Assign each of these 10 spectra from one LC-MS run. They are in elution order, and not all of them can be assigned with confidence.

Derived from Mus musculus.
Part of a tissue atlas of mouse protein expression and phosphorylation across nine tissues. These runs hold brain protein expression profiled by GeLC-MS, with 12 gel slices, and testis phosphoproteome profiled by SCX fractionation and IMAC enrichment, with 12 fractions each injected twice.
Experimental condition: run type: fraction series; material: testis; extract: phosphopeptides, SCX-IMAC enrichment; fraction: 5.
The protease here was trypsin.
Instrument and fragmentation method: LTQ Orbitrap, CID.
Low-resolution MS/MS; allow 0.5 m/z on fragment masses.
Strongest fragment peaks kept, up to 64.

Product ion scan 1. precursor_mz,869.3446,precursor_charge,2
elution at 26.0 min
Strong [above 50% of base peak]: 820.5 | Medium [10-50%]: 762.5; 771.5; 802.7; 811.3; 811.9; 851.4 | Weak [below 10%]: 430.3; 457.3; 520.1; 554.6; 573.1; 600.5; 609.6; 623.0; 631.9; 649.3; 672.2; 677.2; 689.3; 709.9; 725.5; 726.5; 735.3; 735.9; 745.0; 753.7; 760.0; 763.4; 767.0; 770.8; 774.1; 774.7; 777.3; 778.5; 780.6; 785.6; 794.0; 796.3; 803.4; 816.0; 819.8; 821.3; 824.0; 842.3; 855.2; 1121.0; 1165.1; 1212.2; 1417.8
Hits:
  S[Phospho]TGDSQNLGSSS[Phospho]PGRK (40%)
  ST[Phospho]GDSQNLGSSS[Phospho]PGRK (25%)
  S[Phospho]TGDSQNLGSS[Phospho]SPGRK (10%)
  S[Phospho]TGDSQNLGS[Phospho]SSPGRK (5%)
Annotated peaks, assuming the first: precursor-H3PO4 2+ 820.5, y12 2+ 649.3, b8-H3PO4 785.6, y14 2+ 735.3, y4 457.3, b7-H3PO4 672.2, b5-H3PO4 430.3

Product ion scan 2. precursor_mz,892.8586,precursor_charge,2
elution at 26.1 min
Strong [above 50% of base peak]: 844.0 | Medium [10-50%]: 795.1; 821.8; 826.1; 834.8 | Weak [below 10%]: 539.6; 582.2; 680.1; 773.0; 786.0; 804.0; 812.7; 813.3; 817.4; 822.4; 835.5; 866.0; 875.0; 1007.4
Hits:
  TS[Phospho]RDAS[Phospho]PSSSSAVASSK (20%)
  T[Phospho]SRDAS[Phospho]PSSSSAVASSK (10%)
Annotated peaks, assuming the first: precursor-H3PO4 2+ 844.0, b7 875.0, y11 1007.4, b6-H3PO4 680.1

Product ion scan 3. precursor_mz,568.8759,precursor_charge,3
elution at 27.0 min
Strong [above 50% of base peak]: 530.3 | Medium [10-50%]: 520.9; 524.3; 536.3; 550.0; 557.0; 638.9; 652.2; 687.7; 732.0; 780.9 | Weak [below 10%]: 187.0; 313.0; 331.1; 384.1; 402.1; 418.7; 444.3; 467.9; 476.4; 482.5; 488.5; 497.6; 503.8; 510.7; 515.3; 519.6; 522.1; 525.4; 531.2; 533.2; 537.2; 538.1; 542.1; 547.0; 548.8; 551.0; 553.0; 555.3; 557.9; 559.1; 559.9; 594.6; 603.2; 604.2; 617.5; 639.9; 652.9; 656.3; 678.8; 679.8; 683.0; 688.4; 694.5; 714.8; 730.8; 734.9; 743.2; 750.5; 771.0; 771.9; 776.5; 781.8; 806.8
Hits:
  GSGEAS[Phospho]SDSIDHS[Phospho]PAK (70%)
  GSGEASS[Phospho]DSIDHS[Phospho]PAK (20%)
  GSGEAS[Phospho]SDS[Phospho]IDHSPAK (5%)
Protein: Histone-lysine N-methyltransferase SUV39H2 (Suv39h2, Q9EQQ0)
Organism: Mus musculus
Annotated peaks, assuming the first: y14 2+ 780.9, precursor-H3PO4 3+ 536.3, y14-H3PO4 2+ 732.0, y12 2+ 687.7, y12-H3PO4 2+ 638.9, y14 3+ 520.9, y11 2+ 652.2, y15 3+ 550.0, y10-H3PO4 2+ 519.6, y8 2+ 467.9, b4 331.1, b5 402.1

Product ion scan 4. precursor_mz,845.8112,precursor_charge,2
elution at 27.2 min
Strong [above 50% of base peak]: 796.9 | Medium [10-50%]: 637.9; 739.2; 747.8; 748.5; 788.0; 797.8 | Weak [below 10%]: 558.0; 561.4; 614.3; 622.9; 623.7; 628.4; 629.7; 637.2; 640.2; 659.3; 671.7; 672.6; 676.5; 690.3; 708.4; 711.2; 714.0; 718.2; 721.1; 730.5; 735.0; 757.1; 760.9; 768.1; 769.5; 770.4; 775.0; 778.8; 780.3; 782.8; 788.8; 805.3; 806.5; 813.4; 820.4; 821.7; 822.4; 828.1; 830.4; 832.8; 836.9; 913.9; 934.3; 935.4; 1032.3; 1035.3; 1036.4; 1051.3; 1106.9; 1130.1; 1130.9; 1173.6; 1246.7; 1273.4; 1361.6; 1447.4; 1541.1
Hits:
  SYS[Phospho]S[Phospho]ATEEDSAKQK (70%)
  S[Phospho]YSS[Phospho]ATEEDSAKQK (10%)
  SYS[Phospho]SAT[Phospho]EEDSAKQK (5%)
Protein: Protein SREK1IP1 (Srek1ip1, Q4V9W2)
Organism: Mus musculus
Annotated peaks, assuming the first: precursor-H3PO4 2+ 796.9, b7-H3PO4 788.0, b5-H2O 637.9, b6-H2O 739.2, b6 757.1, y11 2+ 637.2, y11 1273.4, y7 805.3, precursor-H2O 2+ 836.9, b5-H3PO4 558.0, b9 1130.1, y5 561.4, y8 934.3, b9-H3PO4 1032.3, y12-H3PO4 2+ 671.7, y7 13C 806.5, y6 676.5

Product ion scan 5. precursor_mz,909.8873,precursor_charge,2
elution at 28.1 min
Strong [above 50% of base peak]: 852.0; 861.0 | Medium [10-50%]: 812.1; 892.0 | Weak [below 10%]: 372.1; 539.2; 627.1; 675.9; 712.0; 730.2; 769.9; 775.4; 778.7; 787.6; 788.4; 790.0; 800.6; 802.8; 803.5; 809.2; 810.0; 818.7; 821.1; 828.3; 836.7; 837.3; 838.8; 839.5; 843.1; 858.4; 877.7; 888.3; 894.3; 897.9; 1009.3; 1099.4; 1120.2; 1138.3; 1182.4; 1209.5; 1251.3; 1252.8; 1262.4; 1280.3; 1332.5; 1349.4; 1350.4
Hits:
  LS[Phospho]TSPATRDEAAS[Phospho]PGAK (85%)
  LSTS[Phospho]PATRDEAAS[Phospho]PGAK (15%)
PTMs: phosphorylation on S2 and phosphorylation on S13
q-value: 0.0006
Protein: Transcription factor 20 (Tcf20, Q9EPQ8)
Organism: Mus musculus
Residues whose order the peaks leave open: L1-S2, T3-S4, P5-R8, A11-S13, P14-K17
Annotated peaks, assuming the first: precursor-H3PO4 2+ 861.0, b13-H3PO4 1349.4, y13 2+ 675.9, y4 372.1, b9 1009.3, b8 894.3, y15 2+ 769.9, b12-H2O 1262.4, b6-H3PO4 539.2, b10 1138.3

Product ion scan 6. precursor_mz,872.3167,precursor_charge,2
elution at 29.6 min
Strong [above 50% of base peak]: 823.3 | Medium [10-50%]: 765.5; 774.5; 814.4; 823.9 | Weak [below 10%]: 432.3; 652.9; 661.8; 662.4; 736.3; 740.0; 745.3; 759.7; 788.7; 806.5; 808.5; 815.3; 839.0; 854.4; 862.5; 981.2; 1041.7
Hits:
  S[Phospho]SS[Phospho]PEDRYTEQER (75%)
  SS[Phospho]S[Phospho]PEDRYTEQER (15%)
  S[Phospho]S[Phospho]SPEDRYTEQER (5%)
Annotated peaks, assuming the first: precursor-H3PO4 2+ 823.3, y10 2+ 661.8, y5 662.4, y12-H3PO4 2+ 740.0, y12 2+ 788.7, y3 432.3

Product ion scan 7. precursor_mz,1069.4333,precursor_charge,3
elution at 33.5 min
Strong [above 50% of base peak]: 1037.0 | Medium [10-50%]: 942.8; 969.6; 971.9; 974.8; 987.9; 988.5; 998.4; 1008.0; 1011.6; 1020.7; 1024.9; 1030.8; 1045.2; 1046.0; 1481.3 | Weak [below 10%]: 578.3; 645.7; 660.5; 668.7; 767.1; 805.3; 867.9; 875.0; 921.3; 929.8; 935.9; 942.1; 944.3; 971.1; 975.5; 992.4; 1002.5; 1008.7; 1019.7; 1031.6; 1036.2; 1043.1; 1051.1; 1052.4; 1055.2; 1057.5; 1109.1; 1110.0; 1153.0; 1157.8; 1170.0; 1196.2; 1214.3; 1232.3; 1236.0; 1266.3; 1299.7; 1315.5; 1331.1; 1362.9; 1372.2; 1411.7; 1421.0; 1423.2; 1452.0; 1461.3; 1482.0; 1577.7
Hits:
  ALT[Phospho]PDSAS[Phospho]SGANPESQEDAETPAKEDSDVK (35%)
  ALT[Phospho]PDSASS[Phospho]GANPESQEDAETPAKEDSDVK (30%)
  ALT[Phospho]PDS[Phospho]ASSGANPESQEDAETPAKEDSDVK (25%)
Protein: Pleckstrin homology domain-containing family O member 2 (Plekho2, Q8K124)
Organism: Mus musculus
Annotated peaks, assuming the first: precursor-H3PO4 3+ 1037.0, y19 2+ 1045.2, y9 988.5, y18 2+ 987.9, b28 2+ 1481.3, y28 3+ 1008.0, y21 2+ 1109.1, y27 2+ 1421.0, y23 2+ 1236.0, y16 2+ 875.0, b5 578.3, b12 1232.3, b8-H3PO4 805.3, b26-H3PO4 2+ 1331.1

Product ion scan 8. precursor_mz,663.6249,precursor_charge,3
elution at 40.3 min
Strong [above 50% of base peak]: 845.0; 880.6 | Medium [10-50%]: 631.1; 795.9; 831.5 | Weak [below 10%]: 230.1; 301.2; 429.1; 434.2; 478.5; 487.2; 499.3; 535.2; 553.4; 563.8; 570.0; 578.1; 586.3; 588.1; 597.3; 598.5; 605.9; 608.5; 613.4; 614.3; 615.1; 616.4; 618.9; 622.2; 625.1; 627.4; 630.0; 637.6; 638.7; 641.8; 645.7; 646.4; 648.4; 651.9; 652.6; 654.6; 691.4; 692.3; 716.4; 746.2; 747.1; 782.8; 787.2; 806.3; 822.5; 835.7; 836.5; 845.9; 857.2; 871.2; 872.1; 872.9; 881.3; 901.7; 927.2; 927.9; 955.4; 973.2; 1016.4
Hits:
  TQAPPT[Phospho]PDKVQMT[Phospho]WTK (98%)
PTMs: phosphorylation on T6 and phosphorylation on T13
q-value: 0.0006
Protein: Solute carrier family 12 member 7 (Slc12a7, Q9WVL3)
Organism: Mus musculus
Residues whose order the peaks leave open: T1-Q2, P4-T13, W14-K16
Annotated peaks: y14 2+ 880.6, y13 2+ 845.0, precursor-H3PO4 3+ 631.1, y14-H3PO4 2+ 831.5, y13-H3PO4 2+ 795.9, b3 301.2, y7-H2O 955.4, y3 434.2

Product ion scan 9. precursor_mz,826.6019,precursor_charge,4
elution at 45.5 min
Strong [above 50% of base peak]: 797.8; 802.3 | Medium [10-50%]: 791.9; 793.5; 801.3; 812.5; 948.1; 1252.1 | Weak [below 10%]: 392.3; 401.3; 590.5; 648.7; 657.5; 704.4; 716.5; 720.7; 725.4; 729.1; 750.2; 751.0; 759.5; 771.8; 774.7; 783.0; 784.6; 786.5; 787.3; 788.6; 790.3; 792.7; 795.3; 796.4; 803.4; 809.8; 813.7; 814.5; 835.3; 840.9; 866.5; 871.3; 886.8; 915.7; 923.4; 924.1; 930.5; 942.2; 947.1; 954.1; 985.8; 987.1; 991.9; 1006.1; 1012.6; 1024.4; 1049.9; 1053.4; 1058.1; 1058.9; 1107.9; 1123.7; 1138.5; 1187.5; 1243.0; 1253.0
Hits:
  QDIT[Phospho]QLEESIRADTPS[Phospho]GDEQEPNGALDSK (45%)
  QDITQLEES[Phospho]IRADTPS[Phospho]GDEQEPNGALDSK (20%)
  QDITQLEESIRADT[Phospho]PS[Phospho]GDEQEPNGALDSK (15%)
  QDIT[Phospho]QLEESIRADT[Phospho]PSGDEQEPNGALDSK (5%)
Protein: SRSF protein kinase 1 (Srpk1, O70551)
Organism: Mus musculus
Annotated peaks, assuming the first: precursor-H3PO4 4+ 802.3, b21 2+ 1252.1, y22-H2O 3+ 793.5, y8 801.3, b14-H3PO4 2+ 791.9, y15 2+ 812.5, y11 or b20 2+ 1187.5, y9 930.5, b20-H3PO4 2+ 1138.5, b16-H3PO4 2+ 924.1, y7 704.4

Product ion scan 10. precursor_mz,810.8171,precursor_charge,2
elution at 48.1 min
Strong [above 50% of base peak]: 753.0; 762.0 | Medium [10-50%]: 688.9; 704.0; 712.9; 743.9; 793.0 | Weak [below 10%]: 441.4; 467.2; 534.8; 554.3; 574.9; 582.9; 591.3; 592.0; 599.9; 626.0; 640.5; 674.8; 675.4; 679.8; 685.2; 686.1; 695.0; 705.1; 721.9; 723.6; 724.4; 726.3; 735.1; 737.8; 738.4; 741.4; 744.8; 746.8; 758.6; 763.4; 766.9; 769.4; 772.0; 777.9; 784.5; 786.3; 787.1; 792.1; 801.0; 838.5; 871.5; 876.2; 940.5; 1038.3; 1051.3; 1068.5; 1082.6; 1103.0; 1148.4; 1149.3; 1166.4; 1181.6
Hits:
  SSS[Phospho]IQS[Phospho]WMLHER (70%)
  S[Phospho]SSIQS[Phospho]WMLHER (20%)
  SS[Phospho]SIQS[Phospho]WMLHER (5%)
Annotated peaks, assuming the first: precursor-H3PO4 2+ 762.0, b11-H3PO4 2+ or y10-H3PO4 2+ 674.8, y10 2+ or b11 2+ 723.6, y9 2+ 640.5, y3 441.4, y7 1038.3, y5 685.2, y6 871.5, y9-H3PO4 2+ 591.3, y4 554.3, y8-H2O 1148.4, y9-H3PO4 1181.6, y5 13C 686.1, y7-H3PO4 940.5, y8-H3PO4 1068.5